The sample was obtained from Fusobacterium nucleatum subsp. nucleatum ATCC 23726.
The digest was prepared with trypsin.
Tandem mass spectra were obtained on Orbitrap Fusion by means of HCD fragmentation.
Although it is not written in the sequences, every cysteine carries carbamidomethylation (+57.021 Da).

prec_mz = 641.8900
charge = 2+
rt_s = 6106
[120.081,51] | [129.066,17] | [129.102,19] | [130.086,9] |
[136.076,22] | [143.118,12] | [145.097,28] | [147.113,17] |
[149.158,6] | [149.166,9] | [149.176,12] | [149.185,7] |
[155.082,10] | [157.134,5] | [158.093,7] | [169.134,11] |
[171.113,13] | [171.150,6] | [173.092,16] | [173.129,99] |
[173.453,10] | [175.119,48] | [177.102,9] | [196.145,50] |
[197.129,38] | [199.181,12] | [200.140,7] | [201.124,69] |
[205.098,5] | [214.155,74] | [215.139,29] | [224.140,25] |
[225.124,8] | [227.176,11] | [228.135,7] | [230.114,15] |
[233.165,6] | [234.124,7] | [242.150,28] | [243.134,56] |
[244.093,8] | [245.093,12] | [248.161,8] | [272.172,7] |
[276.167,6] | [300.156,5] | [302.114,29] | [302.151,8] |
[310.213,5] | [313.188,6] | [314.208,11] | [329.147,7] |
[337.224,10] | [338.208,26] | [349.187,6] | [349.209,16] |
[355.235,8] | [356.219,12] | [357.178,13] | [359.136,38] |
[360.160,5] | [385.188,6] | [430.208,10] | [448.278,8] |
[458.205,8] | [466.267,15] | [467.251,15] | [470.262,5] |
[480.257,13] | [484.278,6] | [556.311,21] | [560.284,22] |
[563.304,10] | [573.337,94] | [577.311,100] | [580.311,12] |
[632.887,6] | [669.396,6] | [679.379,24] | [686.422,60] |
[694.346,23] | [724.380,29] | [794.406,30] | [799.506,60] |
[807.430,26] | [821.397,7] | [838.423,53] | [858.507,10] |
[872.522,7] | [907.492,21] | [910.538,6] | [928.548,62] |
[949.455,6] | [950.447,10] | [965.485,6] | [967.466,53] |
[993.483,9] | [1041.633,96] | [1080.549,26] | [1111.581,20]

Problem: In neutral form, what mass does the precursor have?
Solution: 1281.765 Da, where the mass equals 2 times (m/z − 1.00728).

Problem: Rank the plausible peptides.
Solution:
1. QILEILPTSLR (very strong, 99%)

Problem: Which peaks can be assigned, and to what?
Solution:
| m/z | ion |
|---|---|
| 158.093 | y1-NH3+ |
| 175.119 | y1+ |
| 214.155 | a2+ |
| 224.140 | b2-H2O+ |
| 225.124 | b2-NH3+ |
| 242.150 | b2+ |
| 337.224 | b3-H2O+ |
| 338.208 | b3-NH3+ |
| 355.235 | b3+ |
| 356.219 | int(ILE) |
| 466.267 | b4-H2O+ |
| 467.251 | b4-NH3+ |
| 484.278 | b4+ |
| 556.311 | y5-NH3+ |
| 573.337 | y5+ |
| 632.887 | p-H2O++ |
| 669.396 | y6-NH3+ |
| 686.422 | y6+ |
| 799.506 | y7+ |
| 910.538 | y8-H2O+ |
| 928.548 | y8+ |
| 1041.633 | y9+ |
Probable second peptide in the scan: SLLENFPGFTR (2+, m/z 640.84): b2+ 201.124, y2+ 276.167, b3+ 314.208, y4+ 480.257, y5+ 577.311, y6+ 724.380, y7+ 838.423, y8+ 967.466, y9+ 1080.549